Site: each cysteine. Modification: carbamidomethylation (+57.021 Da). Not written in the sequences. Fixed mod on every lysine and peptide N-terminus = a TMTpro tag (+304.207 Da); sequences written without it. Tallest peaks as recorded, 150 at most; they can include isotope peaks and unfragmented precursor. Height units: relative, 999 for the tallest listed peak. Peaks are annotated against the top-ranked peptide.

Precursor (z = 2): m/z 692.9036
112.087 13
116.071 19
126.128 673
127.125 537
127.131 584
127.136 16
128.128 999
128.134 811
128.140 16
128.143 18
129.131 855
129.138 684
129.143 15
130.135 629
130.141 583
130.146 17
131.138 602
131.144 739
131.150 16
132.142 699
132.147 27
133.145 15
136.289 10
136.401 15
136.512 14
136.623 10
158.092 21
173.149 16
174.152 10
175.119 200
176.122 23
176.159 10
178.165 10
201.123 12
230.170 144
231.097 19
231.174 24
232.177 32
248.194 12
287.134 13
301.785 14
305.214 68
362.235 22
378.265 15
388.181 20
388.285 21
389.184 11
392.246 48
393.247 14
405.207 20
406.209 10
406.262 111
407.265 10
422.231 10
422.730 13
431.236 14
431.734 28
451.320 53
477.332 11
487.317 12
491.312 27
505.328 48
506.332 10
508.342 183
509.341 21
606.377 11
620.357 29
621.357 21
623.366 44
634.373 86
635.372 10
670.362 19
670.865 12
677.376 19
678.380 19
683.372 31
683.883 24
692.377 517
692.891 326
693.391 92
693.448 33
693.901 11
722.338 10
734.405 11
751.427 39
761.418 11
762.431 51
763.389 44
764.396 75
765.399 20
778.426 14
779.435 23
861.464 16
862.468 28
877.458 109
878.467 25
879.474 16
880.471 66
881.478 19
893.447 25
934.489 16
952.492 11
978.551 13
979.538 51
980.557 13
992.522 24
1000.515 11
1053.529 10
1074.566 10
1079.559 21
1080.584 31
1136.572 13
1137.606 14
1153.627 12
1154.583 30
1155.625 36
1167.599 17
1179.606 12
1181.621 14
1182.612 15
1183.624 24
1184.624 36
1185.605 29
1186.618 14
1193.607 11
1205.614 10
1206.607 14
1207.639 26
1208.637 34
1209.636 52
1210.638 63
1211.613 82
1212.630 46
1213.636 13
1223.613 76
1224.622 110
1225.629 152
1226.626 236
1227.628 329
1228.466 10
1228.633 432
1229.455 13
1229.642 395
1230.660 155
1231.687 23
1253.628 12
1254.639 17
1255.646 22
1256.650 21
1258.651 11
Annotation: 451.320 = y1+; 508.342 = y2+; 623.366 = y3+; 751.427 = y4+; 880.471 = y5+; 979.538 = y6+; 406.262 = b1+; 505.328 = b2+; 634.373 = b3+; 762.431 = b4+; 877.458 = b5+; 491.312 = y2-NH3+; 734.405 = y4-NH3+; 431.734 = y5-H2O++; 487.317 = b2-H2O+; 378.265 = a1+; 477.332 = a2+; 606.377 = a3+; 305.214 = tag ion; 126.128 = reporter ion; 127.125 = reporter ion; 127.131 = reporter ion; 127.136 = reporter ion; 128.128 = reporter ion; 128.134 = reporter ion; 128.140 = reporter ion; 128.143 = reporter ion; 129.131 = reporter ion; 129.138 = reporter ion; 129.143 = reporter ion; 130.135 = reporter ion; 130.141 = reporter ion; 130.146 = reporter ion; 131.138 = reporter ion; 131.144 = reporter ion; 131.150 = reporter ion; 132.142 = reporter ion; 132.147 = reporter ion; 133.145 = reporter ion; 407.265 = b1+ M+1; 506.332 = b2+ M+1; 509.341 = y2+ M+1; 635.372 = b3+ M+1; 878.467 = b5+ M+1; 879.474 = b5+ M+2; 881.478 = y5+ M+1
Proposed peptide: TVEQDGK
Certainty: 99%
Mods: only the fixed ones
Formula: C47[13C]14H103N11[15N]4O20
Error: +5.2 ppm
Intensity explained: 66%
Bond coverage: 6 of 6
Precursor neutral mass: 1383.793 Da

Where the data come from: Organism(s): Arabidopsis thaliana. Sample conditions: material: seedlings; medium: MS solid medium. Cleaved with trypsin. Instrument: Q Exactive HF, HCD.